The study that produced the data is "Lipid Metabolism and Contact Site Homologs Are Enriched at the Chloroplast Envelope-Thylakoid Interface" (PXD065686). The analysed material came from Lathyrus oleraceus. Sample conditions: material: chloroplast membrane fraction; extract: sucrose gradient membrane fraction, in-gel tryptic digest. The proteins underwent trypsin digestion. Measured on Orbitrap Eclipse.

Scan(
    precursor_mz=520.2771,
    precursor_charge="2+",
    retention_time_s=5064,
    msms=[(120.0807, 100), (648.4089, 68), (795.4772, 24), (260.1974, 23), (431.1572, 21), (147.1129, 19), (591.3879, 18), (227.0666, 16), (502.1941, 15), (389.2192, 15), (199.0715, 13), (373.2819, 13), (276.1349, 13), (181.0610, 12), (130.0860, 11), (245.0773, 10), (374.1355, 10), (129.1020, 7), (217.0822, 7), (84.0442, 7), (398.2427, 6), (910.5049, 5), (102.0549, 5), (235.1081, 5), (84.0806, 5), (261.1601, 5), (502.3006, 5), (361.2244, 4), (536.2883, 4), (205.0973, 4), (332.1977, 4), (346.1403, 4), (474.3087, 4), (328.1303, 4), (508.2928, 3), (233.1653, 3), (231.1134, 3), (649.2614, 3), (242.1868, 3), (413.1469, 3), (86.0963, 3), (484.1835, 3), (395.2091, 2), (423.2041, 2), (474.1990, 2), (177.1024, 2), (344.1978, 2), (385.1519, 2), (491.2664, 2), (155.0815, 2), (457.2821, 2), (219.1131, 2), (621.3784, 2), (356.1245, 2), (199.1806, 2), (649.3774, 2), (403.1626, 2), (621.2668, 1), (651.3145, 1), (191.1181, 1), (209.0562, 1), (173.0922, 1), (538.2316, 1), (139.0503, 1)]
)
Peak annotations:
147.1129 → y1 +K
260.1974 → y2 +L
373.2819 → y3 +L
591.3879 → y5 +AF
648.4089 → y6 +G
795.4772 → y7 +F
398.2427 → y7++
910.5049 → y8 +D
245.0773 → b2 +ED
129.1020 → y1-H2O
130.0860 → y1-NH3
242.1868 → y2-H2O
227.0666 → b2-H2O
374.1355 → b3-H2O
431.1572 → b4-H2O
502.1941 → b5-H2O
649.2614 → b6-H2O
102.0549 → a1
217.0822 → a2
177.1024 → FG-CO internal
191.1181 → AF-CO internal
205.0973 → FG internal
219.1131 → AF internal
233.1653 → FL-CO internal
261.1601 → FL internal
276.1349 → FGA internal
332.1977 → AFL internal
389.2192 → GAFL internal
423.2041 → FGAF internal
84.0442 → E-H2O immonium
84.0806 → K-NH3 immonium
86.0963 → L/I immonium
120.0807 → F immonium
Leading candidate: EDFGAFLLK (99%)
Chemical formula: C50H74N10O14 | Error: +1.0 ppm | Explained intensity: 82% | Cleavages seen: 7 of 8 | Observed mass: 1038.540 Da